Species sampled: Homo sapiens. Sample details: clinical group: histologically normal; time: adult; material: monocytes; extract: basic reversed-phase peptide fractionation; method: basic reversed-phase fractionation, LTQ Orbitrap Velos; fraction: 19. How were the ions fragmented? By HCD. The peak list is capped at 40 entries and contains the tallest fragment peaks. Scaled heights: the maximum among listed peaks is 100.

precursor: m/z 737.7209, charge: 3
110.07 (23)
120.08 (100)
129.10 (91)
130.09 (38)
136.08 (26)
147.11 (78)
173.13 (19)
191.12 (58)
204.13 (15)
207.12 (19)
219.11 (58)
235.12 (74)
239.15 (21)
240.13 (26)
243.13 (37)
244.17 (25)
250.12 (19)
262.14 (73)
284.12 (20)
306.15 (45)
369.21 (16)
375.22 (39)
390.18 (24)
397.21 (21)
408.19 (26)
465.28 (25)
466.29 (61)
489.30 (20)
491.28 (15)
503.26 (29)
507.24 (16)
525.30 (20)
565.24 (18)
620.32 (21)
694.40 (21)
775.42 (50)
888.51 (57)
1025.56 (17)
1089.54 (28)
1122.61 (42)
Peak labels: {"110.07": "immonium H", "120.08": "immonium F", "129.10": "y1-H2O", "130.09": "y1-NH3", "147.11": "y1", "191.12": "a2", "207.12": "int PH-CO", "219.11": "b2", "235.12": "int PH", "262.14": "y2", "284.12": "int PEG", "306.15": "b3", "375.22": "y3", "397.21": "int PEGL", "565.24": "b5", "775.42": "y7", "888.51": "y8", "1025.56": "y9", "1089.54": "b10", "1122.61": "y10"}
Call: FASMQKPEGLPHISDVVLDK - 99%
Molecular formula: C99H159N25O30S | Intensity explained: 66% | Bonds covered: 10 of 19 | Protein: Eukaryotic translation initiation factor 4 gamma 1 (EIF4G1, Q04637) | Position in protein: 624-643 | Taxon: Homo sapiens